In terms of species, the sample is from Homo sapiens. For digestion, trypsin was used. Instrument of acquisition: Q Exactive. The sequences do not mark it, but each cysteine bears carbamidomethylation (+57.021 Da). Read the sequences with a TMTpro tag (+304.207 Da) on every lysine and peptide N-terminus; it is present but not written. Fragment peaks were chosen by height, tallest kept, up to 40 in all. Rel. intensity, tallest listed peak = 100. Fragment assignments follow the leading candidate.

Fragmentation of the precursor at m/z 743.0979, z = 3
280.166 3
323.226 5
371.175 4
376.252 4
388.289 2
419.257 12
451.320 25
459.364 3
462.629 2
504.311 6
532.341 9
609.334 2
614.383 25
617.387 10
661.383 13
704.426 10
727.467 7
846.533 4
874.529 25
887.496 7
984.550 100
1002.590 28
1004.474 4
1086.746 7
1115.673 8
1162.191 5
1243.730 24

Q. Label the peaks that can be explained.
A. 371.175: internal PCL, 376.252: b1, 451.320: y1, 504.311: b2, 614.383: y2, 704.426: b4, 727.467: y3, 846.533: a6, 874.529: b6, 887.496: y4, 984.550: y5, 1002.590: b7, 1115.673: b8, 1243.730: b9

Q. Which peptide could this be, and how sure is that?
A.
  AQLSGLQLQPCLYK - 99%

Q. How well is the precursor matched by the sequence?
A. m/z (calc) = 743.0970; error = +1.2 ppm.

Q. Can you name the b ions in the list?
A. b1, b2, b4, b6, b7, b8 and b9.